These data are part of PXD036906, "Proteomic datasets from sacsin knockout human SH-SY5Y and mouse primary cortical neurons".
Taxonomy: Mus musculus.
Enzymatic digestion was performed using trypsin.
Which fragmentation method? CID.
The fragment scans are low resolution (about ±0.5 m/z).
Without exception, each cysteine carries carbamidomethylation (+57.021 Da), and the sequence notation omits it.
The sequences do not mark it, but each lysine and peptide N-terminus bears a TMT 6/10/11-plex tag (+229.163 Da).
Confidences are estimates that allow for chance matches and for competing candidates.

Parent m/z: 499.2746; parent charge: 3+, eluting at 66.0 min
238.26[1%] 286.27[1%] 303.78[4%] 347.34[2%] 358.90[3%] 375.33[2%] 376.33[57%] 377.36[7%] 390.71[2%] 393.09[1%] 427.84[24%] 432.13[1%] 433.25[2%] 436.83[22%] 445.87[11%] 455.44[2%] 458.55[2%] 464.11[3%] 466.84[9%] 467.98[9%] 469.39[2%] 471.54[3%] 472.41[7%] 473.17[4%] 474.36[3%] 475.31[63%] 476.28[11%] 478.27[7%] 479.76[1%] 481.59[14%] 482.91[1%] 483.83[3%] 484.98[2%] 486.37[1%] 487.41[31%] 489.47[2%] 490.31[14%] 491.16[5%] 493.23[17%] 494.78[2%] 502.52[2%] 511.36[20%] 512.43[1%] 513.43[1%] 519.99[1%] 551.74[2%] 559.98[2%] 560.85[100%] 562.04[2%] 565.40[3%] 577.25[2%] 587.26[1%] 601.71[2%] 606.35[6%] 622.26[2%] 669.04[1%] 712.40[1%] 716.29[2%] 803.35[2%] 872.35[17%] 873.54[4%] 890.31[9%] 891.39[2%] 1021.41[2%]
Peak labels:
y1: 376.33
y2: 475.31
y3: 606.35
y3++: 303.78
y4++: 347.34
b4++: 358.90
b6: 890.31
b6++: 445.87
b7++: 511.36
b8++: 560.85
b6-H2O: 872.35
b6-H2O++: 436.83
b8-H2O++: 551.74
precursor-H2O+++: 493.23
y1 isotope: 377.36
y2 isotope: 476.28
b6-H2O isotope: 873.54
b6 isotope: 891.39
Putative IDs:
1. DIEESSMVK | 99%
PTMs: only the fixed ones; Elemental formula: C58[13C]8H112N12[15N]2O22S; Theoretical neutral mass: 1494.8005 Da; Bonds covered: 5 of 8; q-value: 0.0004; Protein match: Neurofilament medium polypeptide (Nefm, P08553); Protein positions: 207-215; Taxon: Mus musculus; Observed mass: 1494.802 Da; Residues whose order the peaks leave open: D1-E4